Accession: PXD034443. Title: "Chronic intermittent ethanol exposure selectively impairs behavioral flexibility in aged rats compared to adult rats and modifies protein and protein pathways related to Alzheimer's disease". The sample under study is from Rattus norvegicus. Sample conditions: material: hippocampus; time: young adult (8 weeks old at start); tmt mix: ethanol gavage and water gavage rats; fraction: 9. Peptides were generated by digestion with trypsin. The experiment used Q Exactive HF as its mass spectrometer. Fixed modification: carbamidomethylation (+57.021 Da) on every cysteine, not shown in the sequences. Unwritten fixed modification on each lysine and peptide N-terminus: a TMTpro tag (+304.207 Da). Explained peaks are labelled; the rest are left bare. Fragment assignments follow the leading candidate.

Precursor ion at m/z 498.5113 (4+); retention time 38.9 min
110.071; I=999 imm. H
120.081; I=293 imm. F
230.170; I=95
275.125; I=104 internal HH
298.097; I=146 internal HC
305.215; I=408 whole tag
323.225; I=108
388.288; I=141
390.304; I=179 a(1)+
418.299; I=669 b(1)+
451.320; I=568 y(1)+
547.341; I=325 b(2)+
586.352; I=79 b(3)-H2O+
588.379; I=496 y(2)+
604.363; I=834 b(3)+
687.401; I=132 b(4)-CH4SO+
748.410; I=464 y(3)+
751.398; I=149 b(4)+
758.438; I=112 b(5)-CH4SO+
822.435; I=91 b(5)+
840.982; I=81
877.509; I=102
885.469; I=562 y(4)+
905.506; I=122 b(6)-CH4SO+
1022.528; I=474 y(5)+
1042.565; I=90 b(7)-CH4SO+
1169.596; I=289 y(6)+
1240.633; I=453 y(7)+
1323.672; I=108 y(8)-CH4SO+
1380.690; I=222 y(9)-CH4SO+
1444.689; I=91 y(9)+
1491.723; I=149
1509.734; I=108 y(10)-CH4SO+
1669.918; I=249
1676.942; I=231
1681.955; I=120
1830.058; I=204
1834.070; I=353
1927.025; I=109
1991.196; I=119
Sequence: LEGM[Oxidation]AFHHCHK (firm)
Mods: oxidation on M4 | Calculated mass: 1990.0163 Da | Mass error: -0.1 ppm | Intensity explained: 81% | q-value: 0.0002 | Precursor neutral mass: 1990.016 Da | Order taken from the database: none